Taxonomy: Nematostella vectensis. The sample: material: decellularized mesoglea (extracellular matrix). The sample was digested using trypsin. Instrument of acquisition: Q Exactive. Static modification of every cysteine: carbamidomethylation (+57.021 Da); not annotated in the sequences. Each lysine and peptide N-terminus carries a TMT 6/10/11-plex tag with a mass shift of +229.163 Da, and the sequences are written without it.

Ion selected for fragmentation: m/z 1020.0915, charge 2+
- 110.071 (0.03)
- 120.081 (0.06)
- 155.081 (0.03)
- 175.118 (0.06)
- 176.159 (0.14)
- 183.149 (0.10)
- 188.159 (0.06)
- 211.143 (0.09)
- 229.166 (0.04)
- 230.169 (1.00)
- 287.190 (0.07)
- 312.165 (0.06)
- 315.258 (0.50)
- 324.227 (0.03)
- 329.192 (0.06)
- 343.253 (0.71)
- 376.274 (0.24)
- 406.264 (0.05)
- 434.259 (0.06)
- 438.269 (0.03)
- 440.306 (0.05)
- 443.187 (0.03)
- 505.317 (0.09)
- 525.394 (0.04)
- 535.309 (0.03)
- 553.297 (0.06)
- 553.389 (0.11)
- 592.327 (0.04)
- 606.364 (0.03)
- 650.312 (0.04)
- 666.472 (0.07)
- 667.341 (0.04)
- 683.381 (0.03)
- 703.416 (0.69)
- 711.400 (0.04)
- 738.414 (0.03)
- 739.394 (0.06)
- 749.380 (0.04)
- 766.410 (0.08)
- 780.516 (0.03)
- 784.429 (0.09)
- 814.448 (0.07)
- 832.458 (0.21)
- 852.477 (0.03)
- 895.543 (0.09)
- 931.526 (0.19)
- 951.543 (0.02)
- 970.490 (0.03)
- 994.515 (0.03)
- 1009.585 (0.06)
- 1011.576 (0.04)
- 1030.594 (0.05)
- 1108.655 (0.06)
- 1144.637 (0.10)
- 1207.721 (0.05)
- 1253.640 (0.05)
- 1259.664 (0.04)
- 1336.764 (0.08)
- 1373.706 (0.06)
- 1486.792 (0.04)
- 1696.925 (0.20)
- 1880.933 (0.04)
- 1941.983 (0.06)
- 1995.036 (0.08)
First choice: IPILNDNVVEPTEK
How sure: 0.99
Monoisotopic mass: 2038.1716 Da
Mass error: -1.5 ppm
Explained intensity: 78%
Protein: Calx-beta domain-containing protein (NEMVEDRAFT_v1g103824, A7S430)
Location: 24-37
Measured neutral mass: 2038.168 Da
Ions assigned:
* 183.15 = int(PI-CO)
* 211.14 = int(PI)
* 230.17 = whole tag
* 315.26 = a1+
* 324.23 = int(PIL)
* 343.25 = b1+
* 376.27 = y1+
* 438.27 = int(PILN)
* 440.31 = b2+
* 443.19 = int(NDNV)
* 505.32 = y2+
* 525.39 = a3+
* 553.30 = int(PILND)
* 553.39 = b3+
* 606.36 = y3+
* 666.47 = b4+
* 667.34 = int(PILNDN)
* 703.42 = y4+
* 780.52 = b5+
* 814.45 = y5-H2O+
* 832.46 = y5+
* 895.54 = b6+
* 931.53 = y6+
* 1009.59 = b7+
* 1011.58 = parent-NH3++
* 1030.59 = y7+
* 1108.66 = b8+
* 1144.64 = y8+
* 1207.72 = b9+
* 1259.66 = y9+
* 1336.76 = b10+
* 1373.71 = y10+
* 1486.79 = y11+
* 1696.93 = y13+